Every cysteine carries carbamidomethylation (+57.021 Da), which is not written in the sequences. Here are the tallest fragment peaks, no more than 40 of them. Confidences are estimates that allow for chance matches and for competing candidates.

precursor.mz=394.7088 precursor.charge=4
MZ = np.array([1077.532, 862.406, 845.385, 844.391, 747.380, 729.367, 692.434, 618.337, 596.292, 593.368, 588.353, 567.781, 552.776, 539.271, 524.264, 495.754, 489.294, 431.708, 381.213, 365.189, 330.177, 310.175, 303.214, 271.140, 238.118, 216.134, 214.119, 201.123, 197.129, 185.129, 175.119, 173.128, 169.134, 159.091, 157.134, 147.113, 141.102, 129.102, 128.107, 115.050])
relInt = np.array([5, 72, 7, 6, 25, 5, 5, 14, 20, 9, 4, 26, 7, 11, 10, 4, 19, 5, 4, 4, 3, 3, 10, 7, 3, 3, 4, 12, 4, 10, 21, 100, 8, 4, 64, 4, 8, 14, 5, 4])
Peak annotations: 157.13 = a2, 159.09 = immonium W, 173.13 = int(IS-CO), 175.12 = y1, 185.13 = b2, 201.12 = int(IS), 303.21 = y2, 330.18 = int(SK[GG]), 365.19 = y5-H2O 2+, 431.71 = y6 2+, 489.29 = y3, 552.78 = y7 2+, 596.29 = y8 2+, 618.34 = y4, 729.37 = y5-H2O, 747.38 = y5, 844.39 = y6-H2O, 845.39 = y6-NH3, 862.41 = y6
First choice: AISISK[GG]DEEWKR - almost certain
Modified residues: a diglycine remnant of ubiquitin on K6
Monoisotopic mass: 1574.8053 Da
Mass error: +0.5 ppm
Explained intensity: 73%
Bond coverage: 9 of 11
Neutral mass: 1574.806 Da

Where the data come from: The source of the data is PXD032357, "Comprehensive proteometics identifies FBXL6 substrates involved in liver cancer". The sample was obtained from Mus musculus. Tissue ground in liquid nitrogen, lysed in 8 M urea with protease inhibitors and sonicated; proteins digested and ubiquitinated peptides enriched for label-free quantitative ubiquitomics on an Orbitrap Fusion. Sample details: material: liver tissue; health: normal tissue. The sample was digested using trypsin. The measurements used Orbitrap Fusion as the mass spectrometer and HCD for fragmentation.